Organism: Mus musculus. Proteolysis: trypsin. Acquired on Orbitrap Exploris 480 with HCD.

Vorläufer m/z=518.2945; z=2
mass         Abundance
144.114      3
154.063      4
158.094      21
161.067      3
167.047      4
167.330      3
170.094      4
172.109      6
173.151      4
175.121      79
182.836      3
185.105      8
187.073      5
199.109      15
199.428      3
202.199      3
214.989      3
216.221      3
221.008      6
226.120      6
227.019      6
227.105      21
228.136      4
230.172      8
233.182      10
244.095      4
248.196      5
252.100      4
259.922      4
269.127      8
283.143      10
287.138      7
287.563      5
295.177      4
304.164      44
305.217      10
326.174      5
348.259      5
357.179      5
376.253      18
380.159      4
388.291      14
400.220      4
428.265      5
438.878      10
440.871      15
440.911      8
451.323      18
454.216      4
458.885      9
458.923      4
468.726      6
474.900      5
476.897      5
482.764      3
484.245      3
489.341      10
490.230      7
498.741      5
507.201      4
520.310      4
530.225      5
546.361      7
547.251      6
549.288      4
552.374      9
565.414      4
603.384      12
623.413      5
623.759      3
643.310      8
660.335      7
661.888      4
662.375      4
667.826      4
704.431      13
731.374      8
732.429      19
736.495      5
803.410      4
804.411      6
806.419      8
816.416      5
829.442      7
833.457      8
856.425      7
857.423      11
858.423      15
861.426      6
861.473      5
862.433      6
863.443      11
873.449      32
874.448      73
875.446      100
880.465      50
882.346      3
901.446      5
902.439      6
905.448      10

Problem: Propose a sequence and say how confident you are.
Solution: (+304.21)-ALGGEER
Conf.: secure
Lower-ranked matches: none close

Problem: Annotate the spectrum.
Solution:
175.121  y1
304.164  y2
490.230  y4
547.251  y5
660.335  y6
376.253  b1
489.341  b2
546.361  b3
603.384  b4
732.429  b5
861.473  b6
158.094  y1-NH3
287.138  y2-NH3
530.225  y5-NH3
643.310  y6-NH3
348.259  a1
704.431  a5
228.136  internal LGG
244.095  internal GGE
357.179  internal LGGE
305.217  intact tag